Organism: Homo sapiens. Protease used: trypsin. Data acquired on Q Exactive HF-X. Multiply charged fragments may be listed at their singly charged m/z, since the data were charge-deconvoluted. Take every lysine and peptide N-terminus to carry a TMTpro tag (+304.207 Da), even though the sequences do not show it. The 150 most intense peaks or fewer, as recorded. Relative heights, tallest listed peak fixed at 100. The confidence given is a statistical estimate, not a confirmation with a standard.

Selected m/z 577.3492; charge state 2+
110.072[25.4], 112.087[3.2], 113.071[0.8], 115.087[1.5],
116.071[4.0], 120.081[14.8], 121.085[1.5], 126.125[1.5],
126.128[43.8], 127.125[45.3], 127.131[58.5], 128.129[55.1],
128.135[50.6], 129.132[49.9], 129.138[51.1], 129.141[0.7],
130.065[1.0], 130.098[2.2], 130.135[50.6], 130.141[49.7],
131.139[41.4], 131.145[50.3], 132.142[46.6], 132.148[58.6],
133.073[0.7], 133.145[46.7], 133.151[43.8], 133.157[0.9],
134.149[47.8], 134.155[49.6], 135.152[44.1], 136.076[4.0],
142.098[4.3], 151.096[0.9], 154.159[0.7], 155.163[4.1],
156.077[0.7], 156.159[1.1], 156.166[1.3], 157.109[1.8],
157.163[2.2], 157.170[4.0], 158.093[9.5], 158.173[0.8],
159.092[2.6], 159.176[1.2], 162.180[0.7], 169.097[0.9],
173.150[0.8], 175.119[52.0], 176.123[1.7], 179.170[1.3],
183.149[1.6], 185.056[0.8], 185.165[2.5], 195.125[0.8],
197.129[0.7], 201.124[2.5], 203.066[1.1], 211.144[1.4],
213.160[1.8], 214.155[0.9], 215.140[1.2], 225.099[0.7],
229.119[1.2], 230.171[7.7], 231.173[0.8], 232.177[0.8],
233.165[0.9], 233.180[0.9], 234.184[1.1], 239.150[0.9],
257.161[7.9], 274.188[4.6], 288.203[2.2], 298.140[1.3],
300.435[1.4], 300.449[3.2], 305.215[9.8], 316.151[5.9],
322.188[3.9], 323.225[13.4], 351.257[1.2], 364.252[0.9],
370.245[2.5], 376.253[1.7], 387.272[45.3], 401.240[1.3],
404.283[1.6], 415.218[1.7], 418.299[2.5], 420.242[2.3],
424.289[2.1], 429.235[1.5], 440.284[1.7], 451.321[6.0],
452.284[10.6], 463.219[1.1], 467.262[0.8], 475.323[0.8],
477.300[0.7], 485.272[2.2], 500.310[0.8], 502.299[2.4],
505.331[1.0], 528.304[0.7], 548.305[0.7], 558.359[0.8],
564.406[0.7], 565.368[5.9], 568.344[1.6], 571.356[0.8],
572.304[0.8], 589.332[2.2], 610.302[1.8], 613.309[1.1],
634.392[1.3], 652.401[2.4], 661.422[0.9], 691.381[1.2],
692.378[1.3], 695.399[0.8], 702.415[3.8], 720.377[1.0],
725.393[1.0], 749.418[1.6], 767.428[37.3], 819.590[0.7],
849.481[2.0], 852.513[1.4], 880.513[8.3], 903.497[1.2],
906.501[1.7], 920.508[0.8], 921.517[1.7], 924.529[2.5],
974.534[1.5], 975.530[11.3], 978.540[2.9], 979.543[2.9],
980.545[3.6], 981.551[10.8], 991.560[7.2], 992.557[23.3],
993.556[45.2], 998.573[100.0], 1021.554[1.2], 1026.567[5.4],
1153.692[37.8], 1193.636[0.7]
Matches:
#1 FLSDIVR | 98%
Elemental formula: C47[13C]7H89N11[15N]2O14; Calculated monoisotopic mass: 1152.6827 Da; Neutral mass: 1152.684 Da
Labelled peaks: 175.119 y1 +R; 274.188 y2 +V; 387.272 y3 +I; 502.299 y4 +D; 589.332 y5 +S; 702.415 y6 +L; 452.284 b1 +F; 565.368 b2 +L; 652.401 b3 +S; 767.428 b4 +D; 880.513 b5 +I; 157.109 y1-H2O; 158.093 y1-NH3; 257.161 y2-NH3; 370.245 y3-NH3; 485.272 y4-NH3; 572.304 y5-NH3; 634.392 b3-H2O; 749.418 b4-H2O; 424.289 a1; 852.513 a5; 568.344 prec-H2O++; 1153.692 prec; 298.140 LSD-H2O internal; 316.151 LSD internal; 415.218 SDIV internal; 429.235 LSDI internal; 112.087 imm. R-NH3; 120.081 imm. F; 305.215 cleaved tag; 126.125 reporter ion; 126.128 reporter ion; 127.125 reporter ion; 127.131 reporter ion; 128.129 reporter ion; 128.135 reporter ion; 129.132 reporter ion; 129.138 reporter ion; 129.141 reporter ion; 130.135 reporter ion; 130.141 reporter ion; 131.139 reporter ion; 131.145 reporter ion; 132.142 reporter ion; 132.148 reporter ion; 133.145 reporter ion; 133.151 reporter ion; 133.157 reporter ion; 134.149 reporter ion; 134.155 reporter ion; 135.152 reporter ion; 121.085 imm. F isotope; 176.123 y1 isotope